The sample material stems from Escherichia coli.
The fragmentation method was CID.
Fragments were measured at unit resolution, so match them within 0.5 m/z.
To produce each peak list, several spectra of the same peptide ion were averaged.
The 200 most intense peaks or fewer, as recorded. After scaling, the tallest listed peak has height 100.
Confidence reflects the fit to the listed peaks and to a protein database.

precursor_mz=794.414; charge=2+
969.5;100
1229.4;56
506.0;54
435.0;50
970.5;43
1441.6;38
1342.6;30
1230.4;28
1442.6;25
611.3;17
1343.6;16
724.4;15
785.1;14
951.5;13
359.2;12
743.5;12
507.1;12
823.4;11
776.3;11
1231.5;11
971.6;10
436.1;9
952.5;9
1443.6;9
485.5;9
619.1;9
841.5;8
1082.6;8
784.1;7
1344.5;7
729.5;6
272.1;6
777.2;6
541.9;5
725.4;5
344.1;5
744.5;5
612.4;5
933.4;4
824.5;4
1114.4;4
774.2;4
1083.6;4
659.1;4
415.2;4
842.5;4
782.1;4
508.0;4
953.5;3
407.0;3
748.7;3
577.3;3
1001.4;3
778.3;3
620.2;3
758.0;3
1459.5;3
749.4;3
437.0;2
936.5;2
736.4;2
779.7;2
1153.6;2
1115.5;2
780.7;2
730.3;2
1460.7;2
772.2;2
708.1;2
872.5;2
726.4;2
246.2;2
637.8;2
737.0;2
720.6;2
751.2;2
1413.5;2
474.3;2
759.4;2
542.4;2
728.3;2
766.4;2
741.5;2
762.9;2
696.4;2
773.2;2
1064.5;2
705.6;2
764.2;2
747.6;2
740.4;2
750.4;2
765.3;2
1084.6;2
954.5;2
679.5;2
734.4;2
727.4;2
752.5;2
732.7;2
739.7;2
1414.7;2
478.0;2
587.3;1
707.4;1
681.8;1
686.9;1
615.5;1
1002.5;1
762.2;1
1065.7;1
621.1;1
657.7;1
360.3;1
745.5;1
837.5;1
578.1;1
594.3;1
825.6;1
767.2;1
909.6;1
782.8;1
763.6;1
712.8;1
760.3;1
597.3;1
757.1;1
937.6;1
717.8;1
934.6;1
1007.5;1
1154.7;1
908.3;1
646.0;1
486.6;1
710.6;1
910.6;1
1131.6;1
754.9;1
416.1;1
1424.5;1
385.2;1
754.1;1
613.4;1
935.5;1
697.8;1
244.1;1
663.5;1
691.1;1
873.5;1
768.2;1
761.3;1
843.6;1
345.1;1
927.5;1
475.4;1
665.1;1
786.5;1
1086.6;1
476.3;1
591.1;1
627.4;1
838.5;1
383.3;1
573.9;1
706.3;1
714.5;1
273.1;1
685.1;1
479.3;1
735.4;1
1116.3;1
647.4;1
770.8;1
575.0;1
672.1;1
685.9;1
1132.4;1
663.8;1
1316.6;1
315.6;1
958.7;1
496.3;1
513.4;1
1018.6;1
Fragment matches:
* 246.2 = y2+ +VK
* 359.2 = y3+ +L
* 474.3 = y4+ +D
* 743.5 = y6+ +RL
* 872.5 = y7+ +E
* 969.5 = y8+ +P
* 485.5 = y8++
* 1082.6 = y9+ +L
* 541.9 = y9++
* 1153.6 = y10+ +A
* 577.3 = y10++
* 272.1 = b2+ +Q[Gln->pyro-Glu]C[Carbamidomethyl]
* 435.0 = b3+ +Y
* 506.0 = b4+ +A
* 619.1 = b5+ +L
* 1001.4 = b8+ +PER
* 1114.4 = b9+ +L
* 1229.4 = b10+ +D
* 1342.6 = b11+ +L
* 1441.6 = b12+ +V
* 951.5 = y8-H2O+
* 407.0 = a3+
* 785.1 = p-H2O++
* 360.3 = y3+ isotope
* 436.1 = b3+ isotope
* 507.1 = b4+ isotope
* 620.2 = b5+ isotope
* 744.5 = y6+ isotope
* 873.5 = y7+ isotope
* 952.5 = y8-H2O+ isotope
* 970.5 = y8+ isotope
* 1002.5 = b8+ isotope
* 1083.6 = y9+ isotope
* 1115.5 = b9+ isotope
* 1154.7 = y10+ isotope
* 1230.4 = b10+ isotope
* 1343.6 = b11+ isotope
* 1442.6 = b12+ isotope
Candidate: Q[Gln->pyro-Glu]C[Carbamidomethyl]YALPERLDLVK (0.99)
Mods: cyclisation to pyroglutamate on Q1 and carbamidomethylation on C2
Molecular formula: C71H114N18O21S
Calculated monoisotopic mass: 1586.8127 Da
Backbone bonds with an ion: 11 of 12
From protein: Ribonuclease R (rnr, P21499)
Species: Escherichia coli